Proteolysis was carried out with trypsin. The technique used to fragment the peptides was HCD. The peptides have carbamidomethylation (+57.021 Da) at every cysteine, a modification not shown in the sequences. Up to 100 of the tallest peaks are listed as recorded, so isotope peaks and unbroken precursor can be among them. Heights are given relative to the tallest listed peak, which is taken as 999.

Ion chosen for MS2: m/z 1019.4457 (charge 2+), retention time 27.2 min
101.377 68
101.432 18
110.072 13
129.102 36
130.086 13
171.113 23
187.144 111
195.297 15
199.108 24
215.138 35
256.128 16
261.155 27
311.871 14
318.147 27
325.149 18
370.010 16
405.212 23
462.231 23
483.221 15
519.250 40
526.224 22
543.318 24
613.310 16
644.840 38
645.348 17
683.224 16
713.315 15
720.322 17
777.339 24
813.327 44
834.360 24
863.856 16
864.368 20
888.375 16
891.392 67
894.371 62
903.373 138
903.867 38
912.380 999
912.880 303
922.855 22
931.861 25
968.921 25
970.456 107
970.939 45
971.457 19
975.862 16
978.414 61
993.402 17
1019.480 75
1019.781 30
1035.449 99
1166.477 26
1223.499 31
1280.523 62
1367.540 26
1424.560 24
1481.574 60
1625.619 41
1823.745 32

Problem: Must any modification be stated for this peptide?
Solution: The answer is no.

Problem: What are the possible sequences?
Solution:
  TLPTGSGGSGGMGSGGGGGSGGGSGGK - very strong, 99%

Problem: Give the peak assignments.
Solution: {"129.102": "y1-18", "130.086": "y1-17", "171.113": "int PT-28", "187.144": "a2", "199.108": "int PT", "215.138": "b2", "256.128": "int PTG", "261.155": "y3", "405.212": "y5", "462.231": "y6", "519.250": "y7", "720.322": "y10", "777.339": "y11", "813.327": "y23(2+)", "834.360": "y12", "863.856": "y24(2+)", "891.392": "y13", "903.373": "y25-18(2+)", "903.867": "y25-18(2+) isotope", "912.380": "y25(2+)", "912.880": "y25(2+) isotope", "968.921": "y26(2+)", "978.414": "y14", "1035.449": "y15", "1166.477": "y16", "1223.499": "y17", "1280.523": "y18", "1367.540": "y19", "1424.560": "y20", "1481.574": "y21", "1625.619": "y23", "1823.745": "y25"}

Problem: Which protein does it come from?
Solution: Ras/Rap GTPase-activating protein SynGAP (SYNGAP1, Q96PV0), residues 366 to 392.

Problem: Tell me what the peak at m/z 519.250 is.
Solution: Ion y7 is the peak at m/z 519.250: the last 7 residues (GGGSGGK), charge 1+.

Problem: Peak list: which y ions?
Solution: y3, y5, y6, y7, y10, y11, y12, y13, y14, y15, y16, y17, y18, y19, y20, y21, y23, y24, y25 and y26.